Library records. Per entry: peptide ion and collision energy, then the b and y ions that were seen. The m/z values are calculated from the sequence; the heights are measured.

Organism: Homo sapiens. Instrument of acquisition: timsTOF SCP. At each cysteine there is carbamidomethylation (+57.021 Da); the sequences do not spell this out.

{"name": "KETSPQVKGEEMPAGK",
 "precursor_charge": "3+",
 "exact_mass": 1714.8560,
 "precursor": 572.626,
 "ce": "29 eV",
 "moz": [478.264,503.265,523.271,543.277,632.307,635.827,729.867,761.350,770.404,794.388,818.371,946.466],
 "RelativeIntensity": [1000,684,809,382,816,868,728,537,368,537,522,265],
 "label": ["b9 2+","y5","y10 2+","b5","y6","y12 2+","y14 2+","y7","b7","y15 2+","y8","y9"]}

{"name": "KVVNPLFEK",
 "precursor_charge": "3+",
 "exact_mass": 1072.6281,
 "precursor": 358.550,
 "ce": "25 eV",
 "moz": [276.155,327.239,423.224,441.282,536.308,538.335,633.361],
 "RelativeIntensity": [448,868,1000,730,581,454,632],
 "label": ["y2","b3","y3","b4","y4","b5","y5"]}

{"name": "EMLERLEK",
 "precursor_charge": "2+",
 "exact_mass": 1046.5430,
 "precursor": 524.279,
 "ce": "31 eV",
 "moz": [261.090,374.174,389.239,503.217,545.341,659.318,674.383,772.402,787.467,901.445,918.508],
 "RelativeIntensity": [204,300,450,214,614,639,1000,275,318,314,368],
 "label": ["b2","b3","y3","b4","y4","b5","y5","b6","y6","b7","y7"]}

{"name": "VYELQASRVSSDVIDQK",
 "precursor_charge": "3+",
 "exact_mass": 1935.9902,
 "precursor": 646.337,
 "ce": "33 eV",
 "moz": [263.139,275.171,390.198,392.182,503.282,573.809,602.351,617.325,633.324,652.844,704.361,716.873,717.378,717.865,773.415,774.407,804.410,837.936,891.442,919.468,990.510],
 "RelativeIntensity": [424,446,252,322,210,271,86,325,296,417,236,908,424,309,414,166,322,1000,318,471,334],
 "label": ["b2","y2","y3","b3","y4","y10 2+","y5","y11 2+","b5","y12 2+","b6","y13 2+","y6","b13 2+","y14 2+","b14 2+","y7","y15 2+","y8","y16 2+","y9"]}